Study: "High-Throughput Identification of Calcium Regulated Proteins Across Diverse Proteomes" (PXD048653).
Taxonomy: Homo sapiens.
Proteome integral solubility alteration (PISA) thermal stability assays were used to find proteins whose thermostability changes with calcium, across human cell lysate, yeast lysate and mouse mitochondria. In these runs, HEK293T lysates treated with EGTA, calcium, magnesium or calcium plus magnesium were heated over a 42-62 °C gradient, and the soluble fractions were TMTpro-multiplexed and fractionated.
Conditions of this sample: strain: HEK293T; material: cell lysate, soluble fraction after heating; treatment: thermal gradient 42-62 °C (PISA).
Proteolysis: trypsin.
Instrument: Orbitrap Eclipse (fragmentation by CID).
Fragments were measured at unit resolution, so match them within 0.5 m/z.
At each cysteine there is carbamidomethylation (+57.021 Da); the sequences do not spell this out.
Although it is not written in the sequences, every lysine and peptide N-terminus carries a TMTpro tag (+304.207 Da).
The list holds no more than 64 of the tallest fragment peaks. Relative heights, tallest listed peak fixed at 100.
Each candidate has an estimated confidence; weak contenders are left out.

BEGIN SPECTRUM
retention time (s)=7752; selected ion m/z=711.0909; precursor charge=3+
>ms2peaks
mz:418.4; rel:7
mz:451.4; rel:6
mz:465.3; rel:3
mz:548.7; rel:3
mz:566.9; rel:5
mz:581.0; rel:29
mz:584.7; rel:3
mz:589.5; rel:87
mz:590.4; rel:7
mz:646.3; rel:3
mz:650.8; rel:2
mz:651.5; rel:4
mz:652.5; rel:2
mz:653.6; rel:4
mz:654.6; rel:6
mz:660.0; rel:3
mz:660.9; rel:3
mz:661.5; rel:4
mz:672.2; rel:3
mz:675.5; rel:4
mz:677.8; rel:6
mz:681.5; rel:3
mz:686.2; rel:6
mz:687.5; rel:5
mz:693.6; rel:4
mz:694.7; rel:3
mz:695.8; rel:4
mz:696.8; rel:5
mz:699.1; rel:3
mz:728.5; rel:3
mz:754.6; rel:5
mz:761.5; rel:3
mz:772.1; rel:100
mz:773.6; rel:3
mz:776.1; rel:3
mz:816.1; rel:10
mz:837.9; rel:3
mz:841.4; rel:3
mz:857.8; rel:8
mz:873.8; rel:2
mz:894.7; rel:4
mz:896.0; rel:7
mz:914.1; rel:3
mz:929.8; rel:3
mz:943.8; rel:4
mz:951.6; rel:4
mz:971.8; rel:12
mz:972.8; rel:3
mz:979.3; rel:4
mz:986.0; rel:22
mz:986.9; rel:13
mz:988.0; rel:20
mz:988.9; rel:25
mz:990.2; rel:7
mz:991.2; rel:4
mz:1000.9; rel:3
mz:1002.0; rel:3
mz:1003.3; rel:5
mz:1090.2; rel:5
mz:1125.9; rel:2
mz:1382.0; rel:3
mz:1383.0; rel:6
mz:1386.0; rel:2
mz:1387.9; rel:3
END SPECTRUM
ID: LYFKPIGDPVFAR (98%)
Modifications: only the fixed ones; Elemental formula: C91[13C]14H161N19[15N]4O23; Theoretical neutral mass: 2130.2487 Da; Precursor mass error: +1.0 ppm; Matched intensity: 51%; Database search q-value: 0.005; Protein: Structural maintenance of chromosomes flexible hinge domain-containing protein 1 (SMCHD1, A6NHR9); Location: 1799-1811; Taxon: Homo sapiens; Residues the ladder does not order: P5-I6, G7-D8, P9-F11
What each peak is: 418.4 b1 | 581.0 b4^2 | 589.5 y5 | 590.4 y5 13C | 686.2 b6^2 | 728.5 b3 | 761.5 y7 | 772.1 b8^2 | 776.1 y11^2 | 857.8 y12^2 | 943.8 b11^2 | 971.8 y9 | 972.8 y9 13C | 979.3 b12^2